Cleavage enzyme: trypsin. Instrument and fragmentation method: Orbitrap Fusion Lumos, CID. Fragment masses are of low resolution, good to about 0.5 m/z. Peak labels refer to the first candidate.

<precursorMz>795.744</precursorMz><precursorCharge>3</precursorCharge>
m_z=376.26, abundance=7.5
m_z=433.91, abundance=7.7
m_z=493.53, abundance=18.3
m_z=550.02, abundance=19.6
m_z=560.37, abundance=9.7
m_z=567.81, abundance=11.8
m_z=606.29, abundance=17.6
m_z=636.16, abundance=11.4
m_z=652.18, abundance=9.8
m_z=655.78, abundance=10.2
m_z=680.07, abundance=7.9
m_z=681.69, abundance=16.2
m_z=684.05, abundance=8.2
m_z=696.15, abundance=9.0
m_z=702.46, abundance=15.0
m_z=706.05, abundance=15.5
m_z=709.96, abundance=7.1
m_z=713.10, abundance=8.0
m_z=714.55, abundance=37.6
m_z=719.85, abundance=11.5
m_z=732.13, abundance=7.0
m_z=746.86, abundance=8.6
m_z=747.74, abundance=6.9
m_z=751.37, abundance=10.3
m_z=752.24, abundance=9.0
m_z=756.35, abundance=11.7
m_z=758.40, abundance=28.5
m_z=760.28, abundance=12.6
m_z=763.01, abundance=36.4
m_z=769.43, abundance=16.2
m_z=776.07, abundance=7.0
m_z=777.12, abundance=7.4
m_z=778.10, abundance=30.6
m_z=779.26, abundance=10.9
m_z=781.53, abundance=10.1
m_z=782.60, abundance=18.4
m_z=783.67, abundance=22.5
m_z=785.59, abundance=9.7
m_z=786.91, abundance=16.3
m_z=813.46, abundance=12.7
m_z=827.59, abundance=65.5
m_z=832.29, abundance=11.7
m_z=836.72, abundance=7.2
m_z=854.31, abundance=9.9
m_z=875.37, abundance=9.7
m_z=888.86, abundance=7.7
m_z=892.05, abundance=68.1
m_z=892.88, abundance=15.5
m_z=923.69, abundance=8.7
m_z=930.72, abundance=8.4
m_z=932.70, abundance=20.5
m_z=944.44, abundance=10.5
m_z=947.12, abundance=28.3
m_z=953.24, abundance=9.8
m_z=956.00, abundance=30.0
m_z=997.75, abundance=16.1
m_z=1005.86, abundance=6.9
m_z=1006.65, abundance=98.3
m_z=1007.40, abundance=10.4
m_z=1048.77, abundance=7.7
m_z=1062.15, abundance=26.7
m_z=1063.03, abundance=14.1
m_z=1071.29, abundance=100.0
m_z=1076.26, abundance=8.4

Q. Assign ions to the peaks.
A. y1 376.26 | y4 756.35 | y5 813.46 | y8(2+) 550.02 | y9(2+) 606.29 | y10(2+) 655.78 | y12(2+) 763.01 | y13(2+) 827.59 | y14(2+) 892.05 | y15(2+) 956.00 | y16(2+) 1006.65 | y17(2+) 1071.29 | y17(3+) 714.55 | b6 732.13 | b13(2+) 751.37 | b14(2+) 786.91 | b18(2+) 1005.86 | b14-H2O(2+) 778.10

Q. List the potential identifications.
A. LMETQEEDVVLLTAGEHNK[+229.1629]
Estimated probability: 0.99

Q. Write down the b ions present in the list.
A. b6, b13, b14 and b18.

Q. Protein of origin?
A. Aspartate--tRNA ligase, mitochondrial (DARS2, Q6PI48), residues 429 to 447.

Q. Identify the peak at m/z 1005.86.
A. That peak, m/z 1005.86, is b18(2+): the first 18 residues (LMETQEEDVVLLTAGEHN), charge 2+.

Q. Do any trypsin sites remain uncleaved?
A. No missed sites.